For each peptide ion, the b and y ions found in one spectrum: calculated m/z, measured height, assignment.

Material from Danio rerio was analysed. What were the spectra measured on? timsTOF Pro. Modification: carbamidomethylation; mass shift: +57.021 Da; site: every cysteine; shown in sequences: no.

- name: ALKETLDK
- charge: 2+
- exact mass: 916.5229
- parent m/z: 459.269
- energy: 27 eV
|| m/z || abundance || label ||
|| 262.140 || 95 || y2+ ||
|| 375.224 || 52 || y3+ ||
|| 442.266 || 20 || b4+ ||
|| 476.271 || 100 || y4+ ||
|| 543.314 || 23 || b5+ ||
|| 605.314 || 53 || y5+ ||
|| 733.409 || 88 || y6+ ||
|| 846.493 || 12 || y7+ ||

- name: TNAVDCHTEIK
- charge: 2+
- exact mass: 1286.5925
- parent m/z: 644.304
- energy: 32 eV
|| m/z || abundance || label ||
|| 216.098 || 100 || b2+ ||
|| 260.197 || 90 || y2+ ||
|| 287.135 || 25 || b3+ ||
|| 386.203 || 19 || b4+ ||
|| 389.239 || 36 || y3+ ||
|| 490.287 || 51 || y4+ ||
|| 501.230 || 24 || b5+ ||
|| 627.346 || 57 || y5+ ||
|| 661.261 || 51 || b6+ ||
|| 787.377 || 71 || y6+ ||
|| 798.320 || 85 || b7+ ||
|| 899.368 || 11 || b8+ ||
|| 902.404 || 77 || y7+ ||
|| 1001.472 || 81 || y8+ ||
|| 1028.410 || 13 || b9+ ||
|| 1072.509 || 52 || y9+ ||
|| 1186.552 || 32 || y10+ ||

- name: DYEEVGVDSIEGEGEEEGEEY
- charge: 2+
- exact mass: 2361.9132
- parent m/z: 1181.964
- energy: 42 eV
|| m/z || abundance || label ||
|| 311.124 || 67 || y2+ ||
|| 408.140 || 27 || b3+ ||
|| 440.166 || 63 || y3+ ||
|| 497.188 || 64 || y4+ ||
|| 537.183 || 64 || b4+ ||
|| 626.230 || 56 || y5+ ||
|| 636.251 || 100 || b5+ ||
|| 693.273 || 30 || b6+ ||
|| 755.273 || 30 || y6+ ||
|| 792.341 || 14 || b7+ ||
|| 884.316 || 13 || y7+ ||
|| 907.368 || 87 || b8+ ||
|| 941.337 || 14 || y8+ ||
|| 994.400 || 66 || b9+ ||
|| 1127.401 || 14 || y10+ ||
|| 1236.527 || 16 || b11+ ||
|| 1256.444 || 63 || y11+ ||
|| 1293.548 || 13 || b12+ ||

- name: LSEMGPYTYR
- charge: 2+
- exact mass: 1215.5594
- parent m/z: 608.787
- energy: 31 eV
|| m/z || abundance || label ||
|| 330.166 || 91 || b3+ ||
|| 338.182 || 100 || y2+ ||
|| 439.230 || 96 || y3+ ||
|| 461.206 || 73 || b4+ ||
|| 518.228 || 16 || b5+ ||
|| 602.293 || 22 || y4+ ||
|| 699.346 || 47 || y5+ ||
|| 756.367 || 82 || y6+ ||
|| 778.344 || 58 || b7+ ||
|| 887.408 || 67 || y7+ ||
|| 1016.451 || 16 || y8+ ||
|| 1042.455 || 20 || b9+ ||
|| 1103.483 || 75 || y9+ ||

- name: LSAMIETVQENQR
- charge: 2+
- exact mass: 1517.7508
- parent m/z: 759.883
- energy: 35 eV
|| m/z || abundance || label ||
|| 201.123 || 35 || b2+ ||
|| 272.160 || 94 || b3+ ||
|| 303.178 || 82 || y2+ ||
|| 403.201 || 44 || b4+ ||
|| 417.220 || 53 || y3+ ||
|| 516.285 || 16 || b5+ ||
|| 546.263 || 15 || y4+ ||
|| 645.328 || 69 || b6+ ||
|| 674.322 || 81 || y5+ ||
|| 746.375 || 61 || b7+ ||
|| 874.438 || 16 || y7+ ||
|| 973.502 || 16 || b9+ ||
|| 1003.480 || 100 || y8+ ||
|| 1102.545 || 16 || b10+ ||
|| 1116.564 || 69 || y9+ ||

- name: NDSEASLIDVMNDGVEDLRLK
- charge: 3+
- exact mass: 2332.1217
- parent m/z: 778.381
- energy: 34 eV
|| m/z || abundance || label ||
|| 230.077 || 47 || b2+ ||
|| 260.197 || 47 || y2+ ||
|| 317.109 || 29 || b3+ ||
|| 322.708 || 21 || y5++ ||
|| 387.229 || 52 || y6++ ||
|| 416.298 || 38 || y3+ ||
|| 436.764 || 56 || y7++ ||
|| 446.152 || 41 || b4+ ||
|| 465.274 || 69 || y8++ ||
|| 517.189 || 35 || b5+ ||
|| 522.788 || 46 || y9++ ||
|| 529.382 || 22 || y4+ ||
|| 579.809 || 46 || y10++ ||
|| 604.221 || 39 || b6+ ||
|| 644.409 || 12 || y5+ ||
|| 645.330 || 48 || y11++ ||
|| 694.864 || 20 || y12++ ||
|| 717.305 || 34 || b7+ ||
|| 752.377 || 50 || y13++ ||
|| 773.452 || 38 || y6+ ||
|| 808.919 || 94 || y14++ ||
|| 865.461 || 94 || y15++ ||
|| 872.520 || 20 || y7+ ||
|| 908.977 || 100 || y16++ ||
|| 929.541 || 17 || y8+ ||
|| 944.496 || 53 || y17++ ||
|| 945.416 || 24 || b9+ ||
|| 1009.017 || 77 || y18++ ||
|| 1044.568 || 27 || y9+ ||
|| 1052.533 || 55 || y19++ ||
|| 1110.047 || 61 || y20++ ||
|| 1158.611 || 28 || y10+ ||
|| 1175.525 || 60 || b11+ ||
|| 1289.652 || 41 || y11+ ||
|| 1388.720 || 20 || y12+ ||
|| 1503.747 || 22 || y13+ ||